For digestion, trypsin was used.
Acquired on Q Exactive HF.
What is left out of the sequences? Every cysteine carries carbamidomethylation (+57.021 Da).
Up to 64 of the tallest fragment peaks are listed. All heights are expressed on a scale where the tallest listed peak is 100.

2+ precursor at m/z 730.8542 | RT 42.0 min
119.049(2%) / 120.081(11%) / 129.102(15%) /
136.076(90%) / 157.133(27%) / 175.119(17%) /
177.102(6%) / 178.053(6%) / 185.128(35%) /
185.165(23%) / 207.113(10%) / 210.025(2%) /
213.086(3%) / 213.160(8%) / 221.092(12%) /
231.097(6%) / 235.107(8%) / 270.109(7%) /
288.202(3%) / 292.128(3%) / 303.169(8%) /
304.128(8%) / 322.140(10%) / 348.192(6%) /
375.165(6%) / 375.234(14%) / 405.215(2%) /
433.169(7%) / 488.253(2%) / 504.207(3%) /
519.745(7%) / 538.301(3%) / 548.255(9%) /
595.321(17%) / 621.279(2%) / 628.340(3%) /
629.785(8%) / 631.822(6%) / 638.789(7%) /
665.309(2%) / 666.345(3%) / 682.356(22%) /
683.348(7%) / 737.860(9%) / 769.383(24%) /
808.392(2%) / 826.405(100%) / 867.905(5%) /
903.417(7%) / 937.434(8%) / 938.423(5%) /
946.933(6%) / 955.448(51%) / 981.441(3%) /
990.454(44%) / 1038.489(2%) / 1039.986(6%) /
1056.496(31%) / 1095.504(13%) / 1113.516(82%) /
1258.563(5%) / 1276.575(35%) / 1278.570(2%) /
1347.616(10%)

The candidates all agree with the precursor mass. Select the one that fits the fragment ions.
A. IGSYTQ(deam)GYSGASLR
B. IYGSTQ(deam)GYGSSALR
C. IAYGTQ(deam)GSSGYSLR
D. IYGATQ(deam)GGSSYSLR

Option: C; peptide: IAYGTQ(deam)GSSGYSLR.

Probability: 99%
Identified fragments: y(8)+ (826.405) | imm Y (136.076) | y(11)+ (1113.516) | y(9)+ (955.448) | b(2)+ (185.128) | y(12)+ (1276.575) | y(10)+ (1056.496) | a(2)+ (157.133) | y(7)+ (769.383) | y(6)+ (682.356) | y(1)+ (175.119) | y(5)+ (595.321) | y(3)+ (375.234) | y(11)-H2O+ (1095.504) | internal-YG (221.092) | internal-AY-CO (207.113) | y(13)+ (1347.616) | internal-YGT (322.140) | y(11)-H2O++ (548.255) | internal-YGT-H2O (304.128) | y(9)-H2O+ (937.434) | y(12)-H2O++ (629.785) | internal-AY (235.107) | y(12)++ (638.789) | y(10)-H2O++ (519.745) | b(3)+ (348.192) | internal-TQ(deam) (231.097) | y(9)-NH3+ (938.423) | y(12)-H2O+ (1258.563) | internal-TQ(deam)-H2O (213.086) | y(2)+ (288.202) | y(4)+ (538.301) | internal-AYG (292.128) | y(8)-H2O+ (808.392) | y(13)-H2O++ (665.309) | b(4)+ (405.215) | b(5)-H2O+ (488.253) | y(10)-H2O+ (1038.489)